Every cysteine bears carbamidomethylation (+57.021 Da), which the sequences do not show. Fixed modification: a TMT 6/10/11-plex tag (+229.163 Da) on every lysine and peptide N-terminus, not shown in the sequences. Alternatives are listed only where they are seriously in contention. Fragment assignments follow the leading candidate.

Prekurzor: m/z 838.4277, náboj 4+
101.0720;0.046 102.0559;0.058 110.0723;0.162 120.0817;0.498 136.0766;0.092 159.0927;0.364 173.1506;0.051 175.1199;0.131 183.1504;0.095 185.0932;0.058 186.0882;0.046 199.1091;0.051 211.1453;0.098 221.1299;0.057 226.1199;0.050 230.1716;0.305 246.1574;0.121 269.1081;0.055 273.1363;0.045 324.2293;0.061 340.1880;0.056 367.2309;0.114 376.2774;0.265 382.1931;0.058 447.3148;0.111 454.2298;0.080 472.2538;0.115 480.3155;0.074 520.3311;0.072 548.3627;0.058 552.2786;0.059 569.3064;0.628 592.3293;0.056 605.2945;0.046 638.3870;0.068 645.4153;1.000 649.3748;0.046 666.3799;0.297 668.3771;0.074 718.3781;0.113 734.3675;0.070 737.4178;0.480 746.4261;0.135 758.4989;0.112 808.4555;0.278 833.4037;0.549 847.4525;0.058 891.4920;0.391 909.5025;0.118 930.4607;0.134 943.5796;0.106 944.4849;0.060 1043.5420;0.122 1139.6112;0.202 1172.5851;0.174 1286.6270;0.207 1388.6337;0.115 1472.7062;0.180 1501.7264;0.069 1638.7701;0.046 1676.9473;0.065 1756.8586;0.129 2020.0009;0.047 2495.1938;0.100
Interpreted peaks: 102.0559: immonium E; 110.0723: immonium H; 120.0817: immonium F; 175.1199: y1; 183.1504: PL-28 internal; 199.1091: TP internal; 211.1453: PL internal; 230.1716: cleaved tag; 246.1574: y2; 269.1081: MH internal; 324.2293: PLL internal; 367.2309: b1; 382.1931: LMH internal; 472.2538: y4; 480.3155: b2; 552.2786: y5-17; 569.3064: y5; 592.3293: PLLMH internal; 638.3870: a4; 666.3799: b4; 668.3771: y6; 737.4178: b5; 808.4555: b6; 891.4920: b7-18; 909.5025: b7; 944.4849: y8; 1139.6112: b9-18; 1388.6337: y12; 1501.7264: y13; 1638.7701: y14
Proposed sequence: HLGEAATFTTPLLMHIAEEDEFVPPEAR, 99%
PTMs: only the fixed ones | Formula: C148[13C]4H233N36[15N]O46S | Calculated mass: 3349.6856 Da | Error: -1.2 ppm | Intensity explained: 50% | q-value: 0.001 | Taxon: Cupriavidus necator

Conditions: Source organism: Cupriavidus necator H16. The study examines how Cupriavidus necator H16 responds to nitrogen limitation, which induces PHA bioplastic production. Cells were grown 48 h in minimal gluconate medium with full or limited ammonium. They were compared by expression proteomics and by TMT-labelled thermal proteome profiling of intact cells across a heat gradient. Recorded for this sample: strain: H16; material: cells. Proteolytic enzyme: trypsin. Spectra were acquired on Q Exactive. Fragment peaks have been charge-reduced to 1+ wherever their charge could be determined.